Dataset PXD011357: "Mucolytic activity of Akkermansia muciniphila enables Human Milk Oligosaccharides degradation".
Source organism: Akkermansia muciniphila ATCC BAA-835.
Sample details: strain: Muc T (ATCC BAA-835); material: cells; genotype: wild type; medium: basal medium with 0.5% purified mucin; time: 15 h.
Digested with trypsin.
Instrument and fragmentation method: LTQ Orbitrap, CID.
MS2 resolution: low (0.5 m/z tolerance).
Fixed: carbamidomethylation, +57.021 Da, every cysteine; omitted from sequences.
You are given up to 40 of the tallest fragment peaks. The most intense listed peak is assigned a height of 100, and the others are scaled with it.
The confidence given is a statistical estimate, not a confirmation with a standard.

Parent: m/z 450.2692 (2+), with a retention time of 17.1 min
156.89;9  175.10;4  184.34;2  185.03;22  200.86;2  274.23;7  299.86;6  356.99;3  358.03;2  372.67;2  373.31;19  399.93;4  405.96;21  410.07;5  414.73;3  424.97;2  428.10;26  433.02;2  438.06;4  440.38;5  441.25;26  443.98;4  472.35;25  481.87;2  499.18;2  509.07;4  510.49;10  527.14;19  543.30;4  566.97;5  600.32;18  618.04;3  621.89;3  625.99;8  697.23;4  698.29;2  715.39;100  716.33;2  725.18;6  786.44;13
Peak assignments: {"175.10": "y1", "274.23": "y2", "373.31": "y3", "472.35": "y4", "543.30": "y5", "600.32": "y6", "715.39": "y7", "786.44": "y8", "185.03": "b2", "356.99": "b4", "428.10": "b5", "527.14": "b6", "725.18": "b8", "410.07": "b5-H2O", "509.07": "b6-H2O", "156.89": "a2 or y1-H2O", "441.25": "parent-H2O++", "716.33": "y7 isotope"}
Best match: LADGAVVVR [99%]
Mods: none; Bonds covered: 8 of 8; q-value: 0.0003; From protein: Polyribonucleotide nucleotidyltransferase (pnp, B2UNA9); Observed mass: 898.524 Da; Stretches of unproven order: none